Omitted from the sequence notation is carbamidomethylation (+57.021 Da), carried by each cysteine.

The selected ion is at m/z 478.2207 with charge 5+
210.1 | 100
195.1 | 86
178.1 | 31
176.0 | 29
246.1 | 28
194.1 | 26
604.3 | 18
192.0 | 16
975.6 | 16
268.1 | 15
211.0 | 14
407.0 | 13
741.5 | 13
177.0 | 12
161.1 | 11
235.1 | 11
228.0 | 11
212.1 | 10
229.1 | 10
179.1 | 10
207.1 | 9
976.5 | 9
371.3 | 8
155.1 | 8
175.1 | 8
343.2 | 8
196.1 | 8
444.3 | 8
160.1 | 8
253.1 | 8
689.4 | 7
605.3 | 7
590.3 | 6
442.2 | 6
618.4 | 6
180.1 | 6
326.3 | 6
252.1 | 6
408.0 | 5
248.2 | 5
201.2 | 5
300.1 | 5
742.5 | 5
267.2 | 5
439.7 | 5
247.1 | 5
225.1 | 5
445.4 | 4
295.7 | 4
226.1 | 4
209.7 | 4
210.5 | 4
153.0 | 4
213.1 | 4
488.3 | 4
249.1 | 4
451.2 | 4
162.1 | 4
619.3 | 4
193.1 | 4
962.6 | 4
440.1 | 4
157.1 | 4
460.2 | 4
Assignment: CICRPGFAPSHEPHHCTPAR, 99%
Modified residues: only the fixed ones; Monoisotopic mass: 2386.0630 Da; Bonds covered: 8 of 19; Observed mass: 2386.067 Da; Stretches of unproven order: C1-R4, P5-A8, P9-E12, P13-H14, P18-A19
Assignments: 157.1: y1-H2O, 175.1: y1, 228.0: y2-H2O, 246.1: y2 or a2, 326.3: y3-NH3, 343.2: y3, 371.3: y6²⁺, 444.3: y4, 590.3: b4, 604.3: y5, 605.3: y5+i, 741.5: y6, 742.5: y6+i, 962.6: b8, 975.6: y8, 976.5: y8+i

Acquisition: The peptides result from digestion with trypsin. Precursor fragmentation: HCD. Fragments were measured at unit resolution, so match them within 0.5 m/z.